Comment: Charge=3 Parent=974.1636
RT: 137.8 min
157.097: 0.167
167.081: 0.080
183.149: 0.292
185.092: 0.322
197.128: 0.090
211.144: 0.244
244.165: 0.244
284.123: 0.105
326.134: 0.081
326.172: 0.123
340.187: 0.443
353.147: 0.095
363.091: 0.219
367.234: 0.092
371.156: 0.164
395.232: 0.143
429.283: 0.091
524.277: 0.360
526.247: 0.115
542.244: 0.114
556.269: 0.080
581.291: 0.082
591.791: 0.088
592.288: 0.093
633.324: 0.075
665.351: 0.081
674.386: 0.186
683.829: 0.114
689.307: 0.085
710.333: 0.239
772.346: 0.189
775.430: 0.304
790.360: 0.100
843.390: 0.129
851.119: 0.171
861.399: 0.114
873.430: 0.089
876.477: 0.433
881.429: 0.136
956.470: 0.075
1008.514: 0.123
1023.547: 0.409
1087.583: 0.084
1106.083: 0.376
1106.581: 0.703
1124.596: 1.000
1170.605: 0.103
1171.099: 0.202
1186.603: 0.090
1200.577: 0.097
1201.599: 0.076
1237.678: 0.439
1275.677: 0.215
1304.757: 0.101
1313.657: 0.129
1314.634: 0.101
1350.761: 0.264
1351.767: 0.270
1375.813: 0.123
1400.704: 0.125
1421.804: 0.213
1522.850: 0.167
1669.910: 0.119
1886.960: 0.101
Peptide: ADPSPIEPVESEFTALITFTTGSTGKPK, 0.99
PTMs: none
Calculated mass: 2919.4753 Da
Bonds covered: 16 of 27
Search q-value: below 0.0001
Protein's organism: Bdellovibrio bacteriovorus
Observed mass: 2919.469 Da
Residues the ladder does not order: A1-P3, P5-I6, P8-E12, G22-T24, G25-K26, P27-K28
Fragment assignments: y2 at 244.17, y4 at 429.28, y7 at 674.39, y8 at 775.43, y9 at 876.48, y10 at 1023.55, y11 at 1124.60, y12 at 1237.68, y13 at 1350.76, y14 at 1421.80, y15 at 1522.85, y16 at 1669.91, y21²⁺ at 1106.08, y22²⁺ at 1170.61, y24²⁺ at 1275.68, b3 at 284.12, b4 at 371.16, b6 at 581.29, b7 at 710.33, y11-H2O at 1106.58, b4-H2O at 353.15, int. PS-CO at 157.10, int. PS-H2O at 167.08, int. PI-CO at 183.15, int. PS at 185.09, int. PV at 197.13, int. PI at 211.14, int. EPV at 326.17, int. PIE at 340.19, int. PSPI at 395.23, int. PVESE at 542.24, int. PIEPVE at 665.35, y22²⁺+i at 1171.10, y13+i at 1351.77

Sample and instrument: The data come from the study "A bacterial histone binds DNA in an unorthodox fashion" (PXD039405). Digested with trypsin. Ions fragmented via HCD.